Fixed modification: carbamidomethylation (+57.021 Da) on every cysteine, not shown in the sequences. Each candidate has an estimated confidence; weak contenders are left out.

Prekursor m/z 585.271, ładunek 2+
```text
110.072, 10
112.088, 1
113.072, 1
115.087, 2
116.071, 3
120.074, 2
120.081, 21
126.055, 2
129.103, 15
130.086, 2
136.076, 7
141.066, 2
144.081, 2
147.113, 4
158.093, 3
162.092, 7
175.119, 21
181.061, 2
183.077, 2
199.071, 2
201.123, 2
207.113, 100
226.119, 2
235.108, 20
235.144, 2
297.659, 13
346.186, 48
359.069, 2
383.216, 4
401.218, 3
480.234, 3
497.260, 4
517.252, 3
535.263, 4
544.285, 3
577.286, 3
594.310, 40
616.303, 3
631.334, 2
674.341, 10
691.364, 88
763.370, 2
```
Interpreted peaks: 175.119 [y1 +R], 383.216 [y3 +HA], 497.260 [y4 +N], 594.310 [y5 +P], 297.659 [y5^2+], 691.364 [y6 +P], 346.186 [y6^2+], 235.108 [b2 +SF], 158.093 [y1-17], 480.234 [y4-17], 577.286 [y5-17], 674.341 [y6-17], 207.113 [a2], 517.252 [internal PPNHA], 110.072 [imm. H], 112.088 [imm. R-17], 120.081 [imm. F]
Assignment: SFEDPPNHAR
Confidence: high
Mods: none; Molecular formula: C50H72N16O17; Monoisotopic mass: 1168.5261 Da; Matched intensity: 83%; Bond coverage: 6 of 9; Species: Homo sapiens; Neutral mass: 1168.527 Da; Order taken from the database: S1-F2, E3-D4, H8-A9

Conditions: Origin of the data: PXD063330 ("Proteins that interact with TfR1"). Sampled organism(s): Homo sapiens. Cleavage enzyme: trypsin. The spectra come from Q Exactive, and fragmentation was by HCD.